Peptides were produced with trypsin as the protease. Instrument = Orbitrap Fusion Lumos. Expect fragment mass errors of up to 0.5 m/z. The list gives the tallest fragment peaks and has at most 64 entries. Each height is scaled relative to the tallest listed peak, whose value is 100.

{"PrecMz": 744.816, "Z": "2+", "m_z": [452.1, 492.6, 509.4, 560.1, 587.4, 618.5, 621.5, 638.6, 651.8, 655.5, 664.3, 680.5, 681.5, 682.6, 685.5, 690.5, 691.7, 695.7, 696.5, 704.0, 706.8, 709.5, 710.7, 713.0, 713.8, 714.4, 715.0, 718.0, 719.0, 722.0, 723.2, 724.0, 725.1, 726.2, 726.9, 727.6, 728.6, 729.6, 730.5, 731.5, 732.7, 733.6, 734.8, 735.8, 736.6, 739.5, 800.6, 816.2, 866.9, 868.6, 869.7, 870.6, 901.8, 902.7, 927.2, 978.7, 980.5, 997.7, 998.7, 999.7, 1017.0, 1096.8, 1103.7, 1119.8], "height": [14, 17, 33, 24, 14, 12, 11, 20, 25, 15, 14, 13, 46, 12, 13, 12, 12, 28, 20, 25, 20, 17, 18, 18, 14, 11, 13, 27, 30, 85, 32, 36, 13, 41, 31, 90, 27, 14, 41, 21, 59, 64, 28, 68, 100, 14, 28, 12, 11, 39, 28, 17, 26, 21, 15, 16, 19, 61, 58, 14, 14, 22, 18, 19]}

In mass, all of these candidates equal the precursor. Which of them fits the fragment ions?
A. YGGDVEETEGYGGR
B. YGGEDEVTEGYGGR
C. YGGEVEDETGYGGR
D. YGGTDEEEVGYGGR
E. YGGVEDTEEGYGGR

Result: A, YGGDVEETEGYGGR. The b and y ion matches total 10 for A, 5 for B, 5 for C, 3 for D and 8 for E.

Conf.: 99%
Ions assigned: y5 (509.4), y6 (638.6), y7 (739.5), y8 (868.6), y9 (997.7), y10 (1096.8), b6 (621.5), b9 (980.5), prec-H2O 2+ (735.8), y8 isotope (869.7)